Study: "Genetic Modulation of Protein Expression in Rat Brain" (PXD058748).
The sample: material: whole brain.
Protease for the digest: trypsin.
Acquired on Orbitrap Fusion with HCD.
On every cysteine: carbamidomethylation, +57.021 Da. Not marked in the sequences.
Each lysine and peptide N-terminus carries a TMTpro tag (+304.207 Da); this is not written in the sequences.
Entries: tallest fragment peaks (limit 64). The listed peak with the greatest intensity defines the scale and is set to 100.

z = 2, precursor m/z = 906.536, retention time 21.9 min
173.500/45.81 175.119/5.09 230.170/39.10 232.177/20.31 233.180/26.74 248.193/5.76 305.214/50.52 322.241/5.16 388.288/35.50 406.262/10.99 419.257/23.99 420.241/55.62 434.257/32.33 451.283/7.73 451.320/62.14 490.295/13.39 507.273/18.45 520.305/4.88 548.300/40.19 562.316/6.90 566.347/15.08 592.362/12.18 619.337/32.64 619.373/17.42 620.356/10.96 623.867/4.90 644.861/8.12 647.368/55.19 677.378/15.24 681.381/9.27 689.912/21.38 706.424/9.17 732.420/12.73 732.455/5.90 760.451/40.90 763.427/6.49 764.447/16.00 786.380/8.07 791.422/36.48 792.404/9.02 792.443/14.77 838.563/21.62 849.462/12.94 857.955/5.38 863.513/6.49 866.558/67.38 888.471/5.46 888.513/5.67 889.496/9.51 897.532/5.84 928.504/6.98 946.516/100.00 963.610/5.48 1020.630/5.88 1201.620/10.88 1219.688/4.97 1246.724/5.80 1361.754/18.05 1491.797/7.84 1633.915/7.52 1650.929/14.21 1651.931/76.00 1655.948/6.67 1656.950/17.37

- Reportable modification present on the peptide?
  No, there is none to report.

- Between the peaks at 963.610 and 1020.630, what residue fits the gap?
  The residue mass of glycine (G) is 57.021, which matches the gap of 57.020.

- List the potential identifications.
  EKPGPEDK (98%)

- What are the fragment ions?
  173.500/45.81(?) 175.119/5.09(?) 230.170/39.10(?) 232.177/20.31(?) 233.180/26.74(?) 248.193/5.76(?) 305.214/50.52(intact tag) 322.241/5.16(?) 388.288/35.50(?) 406.262/10.99(a1) 419.257/23.99(?) 420.241/55.62(?) 434.257/32.33(b1) 451.283/7.73(?) 451.320/62.14(y1) 490.295/13.39(?) 507.273/18.45(?) 520.305/4.88(?) 548.300/40.19(?) 562.316/6.90(?) 566.347/15.08(y2) 592.362/12.18(?) 619.337/32.64(?) 619.373/17.42(?) 620.356/10.96(?) 623.867/4.90(b6++) 644.861/8.12(?) 647.368/55.19(?) 677.378/15.24(y3-H2O) 681.381/9.27(b7++) 689.912/21.38(y7++) 706.424/9.17(?) 732.420/12.73(?) 732.455/5.90(?) 760.451/40.90(?) 763.427/6.49(?) 764.447/16.00(?) 786.380/8.07(?) 791.422/36.48(?) 792.404/9.02(?) 792.443/14.77(y4) 838.563/21.62(a2) 849.462/12.94(y5) 857.955/5.38(?) 863.513/6.49(?) 866.558/67.38(b2) 888.471/5.46(?) 888.513/5.67(?) 889.496/9.51(?) 897.532/5.84(prec-H2O++) 928.504/6.98(y6-H2O) 946.516/100.00(y6) 963.610/5.48(b3) 1020.630/5.88(b4) 1201.620/10.88(?) 1219.688/4.97(?) 1246.724/5.80(b6) 1361.754/18.05(b7) 1491.797/7.84(?) 1633.915/7.52(?) 1650.929/14.21(?) 1651.931/76.00(?) 1655.948/6.67(?) 1656.950/17.37(?)

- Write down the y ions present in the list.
  y1, y2, y4, y5, y6 and y7.

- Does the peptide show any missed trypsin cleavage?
  No.

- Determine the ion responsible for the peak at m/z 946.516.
  m/z 946.516 = y6; the last 6 residues (PGPEDK), charge 1+.